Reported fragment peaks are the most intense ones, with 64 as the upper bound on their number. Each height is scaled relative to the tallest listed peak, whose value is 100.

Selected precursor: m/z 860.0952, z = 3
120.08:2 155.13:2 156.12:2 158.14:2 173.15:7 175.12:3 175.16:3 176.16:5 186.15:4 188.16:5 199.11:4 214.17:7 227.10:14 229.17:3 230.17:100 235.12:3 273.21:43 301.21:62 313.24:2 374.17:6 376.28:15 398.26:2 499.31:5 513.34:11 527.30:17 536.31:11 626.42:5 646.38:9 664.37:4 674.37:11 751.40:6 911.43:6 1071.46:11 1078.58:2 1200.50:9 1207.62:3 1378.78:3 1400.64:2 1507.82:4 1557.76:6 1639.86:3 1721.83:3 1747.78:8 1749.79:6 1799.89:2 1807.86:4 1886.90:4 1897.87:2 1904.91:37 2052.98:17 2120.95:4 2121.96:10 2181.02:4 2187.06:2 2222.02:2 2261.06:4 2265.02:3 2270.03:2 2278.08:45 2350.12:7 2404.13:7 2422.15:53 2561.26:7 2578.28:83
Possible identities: {"(+229.16)-APEFPSYK(+229.16)EC(+57.02)C(+57.02)SQC(+57.02)K(+229.16)": "99%"}
Modified residues: a TMT 6/10/11-plex tag on the N-terminus, a TMT 6/10/11-plex tag on K8, carbamidomethylation on C10, carbamidomethylation on C11, carbamidomethylation on C14 and a TMT 6/10/11-plex tag on K15
Elemental formula: C103[13C]12H179N24[15N]3O33S3
Theoretical neutral mass: 2577.2634 Da
Error: +0.1 ppm
Matched intensity: 72%
Bonds covered: 13 of 14
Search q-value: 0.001
From protein: Ubiquitin carboxyl-terminal hydrolase 48 (USP48, Q86UV5)
Protein positions: 682-696
Precursor neutral mass: 2577.264 Da
Residues the ladder does not order: S6-Y7
Ions assigned: 120.08 = immonium F, 199.11 = internal PE-CO, 227.10 = internal PE, 230.17 = intact tag, 273.21 = a1, 301.21 = b1, 374.17 = internal PEF, 376.28 = y1, 398.26 = b2, 499.31 = a3, 527.30 = b3, 536.31 = y2, 646.38 = a4, 664.37 = y3, 674.37 = b4, 751.40 = y4, 911.43 = y5, 1071.46 = y6, 1200.50 = y7, 1378.78 = b8, 1507.82 = b9, 1557.76 = y8, 1807.86 = y10, 1886.90 = y11-H2O, 1904.91 = y11, 2181.02 = y13, 2261.06 = y14-NH3, 2278.08 = y14, 2578.28 = precursor

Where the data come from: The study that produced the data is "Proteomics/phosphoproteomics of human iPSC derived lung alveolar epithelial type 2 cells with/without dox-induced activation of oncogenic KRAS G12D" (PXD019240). Organism: Homo sapiens. Sample conditions: strain: iPSC line with NKX2-1 GFP and SFTPC tdTomato reporters; material: iPSC-derived alveolar epithelial type 2 cells; genotype: doxycycline-inducible KRAS G12D in AAVS1; extract: whole proteome; tmt mix: doxycycline vs vehicle. Enzyme: trypsin. Acquisition was done on Q Exactive HF-X. Peaks come from MaxQuant's processed lists, in which most multiply charged fragments are given as 1+.